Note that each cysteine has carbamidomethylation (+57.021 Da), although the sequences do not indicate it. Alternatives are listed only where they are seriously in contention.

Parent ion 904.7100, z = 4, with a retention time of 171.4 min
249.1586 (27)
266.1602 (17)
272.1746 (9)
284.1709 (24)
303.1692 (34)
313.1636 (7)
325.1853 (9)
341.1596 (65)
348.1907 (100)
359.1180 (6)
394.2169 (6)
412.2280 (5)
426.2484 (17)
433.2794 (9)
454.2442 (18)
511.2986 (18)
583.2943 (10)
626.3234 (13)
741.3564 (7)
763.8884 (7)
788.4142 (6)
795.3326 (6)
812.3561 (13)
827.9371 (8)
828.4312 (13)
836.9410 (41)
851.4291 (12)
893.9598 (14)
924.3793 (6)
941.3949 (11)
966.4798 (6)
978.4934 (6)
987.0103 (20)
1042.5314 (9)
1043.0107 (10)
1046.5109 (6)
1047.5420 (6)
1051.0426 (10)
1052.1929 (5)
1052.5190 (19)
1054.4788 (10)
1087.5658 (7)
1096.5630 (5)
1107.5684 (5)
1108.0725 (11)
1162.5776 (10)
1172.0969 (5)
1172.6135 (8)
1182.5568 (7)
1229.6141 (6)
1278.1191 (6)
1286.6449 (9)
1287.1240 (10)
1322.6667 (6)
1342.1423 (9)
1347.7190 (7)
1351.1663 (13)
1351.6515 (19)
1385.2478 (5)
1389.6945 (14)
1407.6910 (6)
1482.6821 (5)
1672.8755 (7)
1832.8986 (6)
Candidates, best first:
1. ALYIPGWIENDEIQWNPPRPEINKDDVQHK via the M+1 peak (confidence 85%)
Mods: none | Explained intensity: 65% | Protein match: Calcium-activated chloride channel regulator 1 (CLCA1, A8K7I4) | Residues: 695-724 | Protein's organism: Homo sapiens
Peak annotations:
- y2 +HK, 284.17
- y3 +Q, 412.23
- y4 +V, 511.30
- y5 +D, 626.32
- y6 +D, 741.36
- y9 +INK, 1096.56
- y11 +PE, 1322.67
- y13^2+ +PR, 788.41
- y14 +P, 1672.88
- y14^2+, 836.94
- y15^2+ +N, 893.96
- y16^2+ +W, 987.01
- y17^2+ +Q, 1051.04
- y18^2+ +I, 1107.57
- y19^2+ +E, 1172.10
- y20^2+ +D, 1229.61
- y21^2+ +N, 1286.64
- y22^2+ +E, 1351.17
- y23^2+ +I, 1407.69
- y26^3+ +PGW, 1052.19
- b3 +ALY, 348.19
- y2-18, 266.16
- y3-18, 394.22
- y7-18, 851.43
- y8-17, 966.48
- y14-18^2+, 827.94
- y14-17^2+, 828.43
- y16-17^2+, 978.49
- y17-17^2+, 1042.53
- y21-17^2+, 1278.12
- y22-18^2+, 1342.14
- internal PGW, 341.16
- internal END, 359.12
- internal IPGW, 454.24
- y26^3+ isotope, 1052.52
- y18^2+ isotope, 1108.07

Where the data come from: This one is from Homo sapiens. Sample details: material: colon mucosa biopsy (sigmoid); clinical group: ulcerative colitis (non-inflamed tissue); method: nanoLC C18, Q Exactive Plus, positive DDA, label-free. The peptide ions were fragmented by HCD.